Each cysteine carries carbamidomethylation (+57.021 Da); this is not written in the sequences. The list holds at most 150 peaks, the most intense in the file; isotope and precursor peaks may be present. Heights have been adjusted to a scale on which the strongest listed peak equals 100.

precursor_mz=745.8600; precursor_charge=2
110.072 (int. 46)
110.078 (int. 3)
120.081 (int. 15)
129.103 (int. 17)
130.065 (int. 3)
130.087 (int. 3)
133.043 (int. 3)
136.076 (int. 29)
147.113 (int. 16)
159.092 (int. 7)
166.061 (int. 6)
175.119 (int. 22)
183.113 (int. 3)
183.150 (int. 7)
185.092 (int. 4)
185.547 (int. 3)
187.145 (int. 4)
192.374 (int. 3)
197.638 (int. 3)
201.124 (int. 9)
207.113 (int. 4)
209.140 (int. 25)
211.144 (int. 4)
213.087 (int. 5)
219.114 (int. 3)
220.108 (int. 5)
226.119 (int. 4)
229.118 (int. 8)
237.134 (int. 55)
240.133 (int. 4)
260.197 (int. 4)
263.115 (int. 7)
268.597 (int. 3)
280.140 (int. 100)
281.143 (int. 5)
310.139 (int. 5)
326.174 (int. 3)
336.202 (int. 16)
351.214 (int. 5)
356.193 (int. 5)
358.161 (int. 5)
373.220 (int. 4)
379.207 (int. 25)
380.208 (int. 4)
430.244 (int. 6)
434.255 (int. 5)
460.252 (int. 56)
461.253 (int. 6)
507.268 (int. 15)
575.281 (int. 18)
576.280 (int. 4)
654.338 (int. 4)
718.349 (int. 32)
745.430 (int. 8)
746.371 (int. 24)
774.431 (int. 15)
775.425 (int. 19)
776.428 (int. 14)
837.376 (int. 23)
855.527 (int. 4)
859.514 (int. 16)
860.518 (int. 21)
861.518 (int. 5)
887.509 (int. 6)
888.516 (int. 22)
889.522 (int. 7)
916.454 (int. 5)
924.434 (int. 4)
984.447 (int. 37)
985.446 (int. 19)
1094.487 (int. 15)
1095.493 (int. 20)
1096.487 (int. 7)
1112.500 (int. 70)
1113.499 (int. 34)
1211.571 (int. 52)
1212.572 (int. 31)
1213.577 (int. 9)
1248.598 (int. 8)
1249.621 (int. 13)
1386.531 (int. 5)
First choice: [Carbamyl]-VHVQFFDDSPTR (very likely, 90%)
Mods: carbamylation on the N-terminus
Elemental formula: C66H95N19O21
Explained intensity: 62%
Bond coverage: 8 of 11
Species: Homo sapiens
Measured neutral mass: 1489.705 Da
Fragment ions: 110.072 [H immonium], 120.081 [F immonium], 175.119 [y1], 185.092 [int. SP], 209.140 [int. HV-CO], 237.134 [int. HV], 280.140 [b2], 281.143 [b2 M+1], 351.214 [a3], 356.193 [y3-NH3], 373.220 [y3], 379.207 [b3], 380.208 [b3 M+1], 460.252 [y4], 461.253 [y4 M+1], 507.268 [b4], 575.281 [y5], 576.280 [y5 M+1], 654.338 [b5], 837.376 [y7], 984.447 [y8], 985.446 [y8 M+1], 1094.487 [y9-H2O], 1095.493 [y9-H2O M+1], 1112.500 [y9], 1113.499 [y9 M+1], 1211.571 [y10], 1212.572 [y10 M+1], 1213.577 [y10 M+2]

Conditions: The sample was taken from Homo sapiens. Conditions of this sample: strain: HEK293T; material: cells; method: Q Exactive, data-dependent MS/MS. enzyme=trypsin. Fragmentation used: HCD.